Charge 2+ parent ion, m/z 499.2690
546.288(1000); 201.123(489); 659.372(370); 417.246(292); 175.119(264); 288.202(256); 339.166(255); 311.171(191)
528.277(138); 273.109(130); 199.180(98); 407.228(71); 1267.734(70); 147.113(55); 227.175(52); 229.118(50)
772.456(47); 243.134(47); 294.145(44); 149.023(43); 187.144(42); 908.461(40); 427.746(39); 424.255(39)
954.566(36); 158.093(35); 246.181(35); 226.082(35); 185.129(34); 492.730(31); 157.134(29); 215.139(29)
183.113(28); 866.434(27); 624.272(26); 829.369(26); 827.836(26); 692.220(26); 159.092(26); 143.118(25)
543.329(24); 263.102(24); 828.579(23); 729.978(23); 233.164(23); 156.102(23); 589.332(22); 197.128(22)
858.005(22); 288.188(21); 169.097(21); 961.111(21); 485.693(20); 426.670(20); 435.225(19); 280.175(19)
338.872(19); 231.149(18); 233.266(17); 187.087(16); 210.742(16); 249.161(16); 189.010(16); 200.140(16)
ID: [Gln->pyro-Glu]-QNLIEELR, probability 99%
Modified residues: cyclisation to pyroglutamate on the N-terminus
Molecular formula: C43H72N12O15
Error: -0.6 ppm
Matched intensity: 62%
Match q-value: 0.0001
From protein: mRNA turnover protein 4 homolog (Mrto4, Q9D0I8)
Species: Mus musculus
Residues the ladder does not order: Q1-N2
Annotated peaks:
- y1-NH3, 158.09
- y1, 175.12
- internal-LI-CO, 199.18
- internal-IE-CO, 215.14
- b2, 226.08
- internal-LI, 227.18
- internal-IE, 243.13
- y2, 288.20
- a3, 311.17
- b3, 339.17
- y3, 417.25
- b4-NH3, 435.23
- y4-H2O, 528.28
- y4, 546.29
- y5, 659.37
- y6, 772.46

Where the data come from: Biological source: Mus musculus. Peptides were generated by digestion with trypsin. Acquisition was done on Q Exactive HF. Fragments with a clear isotope pattern were recalculated as singly charged ions.